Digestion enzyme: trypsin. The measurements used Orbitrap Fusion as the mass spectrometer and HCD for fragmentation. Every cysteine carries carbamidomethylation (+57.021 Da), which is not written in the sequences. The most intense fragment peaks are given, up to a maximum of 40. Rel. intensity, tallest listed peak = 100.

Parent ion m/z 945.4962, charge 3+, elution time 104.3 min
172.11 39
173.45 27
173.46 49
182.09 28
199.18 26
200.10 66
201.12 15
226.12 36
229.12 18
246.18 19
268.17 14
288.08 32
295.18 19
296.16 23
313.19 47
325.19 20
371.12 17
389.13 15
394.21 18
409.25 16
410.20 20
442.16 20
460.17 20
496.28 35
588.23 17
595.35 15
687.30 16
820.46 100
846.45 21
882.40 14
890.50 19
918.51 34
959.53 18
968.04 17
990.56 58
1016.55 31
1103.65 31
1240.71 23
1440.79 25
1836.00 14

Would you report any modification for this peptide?
No modifications to list.

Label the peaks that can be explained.
246.18 → y2
409.25 → y3
496.28 → y4
595.35 → y5
820.46 → y7
990.56 → y9
1103.65 → y10
1240.71 → y11
1440.79 → y13
1836.00 → y17
918.51 → y17²⁺
968.04 → y18²⁺
200.10 → b2
313.19 → b3
959.53 → y18-NH3²⁺
182.09 → b2-H2O
295.18 → b3-H2O
296.16 → b3-NH3
410.20 → b4-H2O
882.40 → b9-H2O
172.11 → a2
201.12 → int ID-CO
226.12 → int PQ
229.12 → int ID
268.17 → int GLP
288.08 → int DGD
325.19 → int PQV
389.13 → int DGDT

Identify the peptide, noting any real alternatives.
QAIDGDTAQVGPQIAEHLGLPQVSYVK 0.99

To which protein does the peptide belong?
Electron transfer flavoprotein domain protein (etfB, D5RDU8), residues 119 to 145.

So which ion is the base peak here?
The ion y7 accounts for m/z 820.46: the last 7 residues (PQVSYVK), charge 1+.

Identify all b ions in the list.
b2 and b3.